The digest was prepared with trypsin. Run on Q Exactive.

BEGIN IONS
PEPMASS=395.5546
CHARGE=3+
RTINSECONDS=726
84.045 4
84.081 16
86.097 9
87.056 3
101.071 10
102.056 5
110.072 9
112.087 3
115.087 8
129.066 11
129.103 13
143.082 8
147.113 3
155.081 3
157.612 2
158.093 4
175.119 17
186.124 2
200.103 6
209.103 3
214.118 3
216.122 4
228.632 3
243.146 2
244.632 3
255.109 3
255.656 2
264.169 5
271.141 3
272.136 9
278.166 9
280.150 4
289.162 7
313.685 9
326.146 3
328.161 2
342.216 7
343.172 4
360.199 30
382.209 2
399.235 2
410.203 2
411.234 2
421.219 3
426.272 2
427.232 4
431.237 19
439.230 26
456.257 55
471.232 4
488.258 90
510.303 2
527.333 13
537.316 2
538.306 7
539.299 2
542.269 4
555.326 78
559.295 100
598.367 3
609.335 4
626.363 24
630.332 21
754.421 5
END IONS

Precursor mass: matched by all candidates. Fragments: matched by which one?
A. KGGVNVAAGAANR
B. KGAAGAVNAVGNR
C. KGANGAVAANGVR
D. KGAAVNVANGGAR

Pick A, KGGVNVAAGAANR.

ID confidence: 0.99
Labelled peaks: 175.119 is y1+, 289.162 is y2+, 360.199 is y3+, 431.237 is y4+, 216.122 is y4++, 488.258 is y5+, 244.632 is y5++, 559.295 is y6+, 280.150 is y6++, 630.332 is y7+, 186.124 is b2+, 243.146 is b3+, 342.216 is b4+, 456.257 is b5+, 228.632 is b5++, 555.326 is b6+, 278.166 is b6++, 626.363 is b7+, 313.685 is b7++, 754.421 is b9+, 158.093 is y1-NH3+, 272.136 is y2-NH3+, 343.172 is y3-NH3+, 471.232 is y5-NH3+, 542.269 is y6-NH3+, 439.230 is b5-NH3+, 537.316 is b6-H2O+, 609.335 is b7-NH3+, 527.333 is a6+, 598.367 is a7+, 101.071 is int(AG-CO), 115.087 is int(AA-CO), 129.066 is int(AG), 143.082 is int(AA), 200.103 is int(AAG), 214.118 is int(VN), 271.141 is int(GVN), 328.161 is int(GGVN), 84.081 is immonium K-NH3, 87.056 is immonium N, 112.087 is immonium R-NH3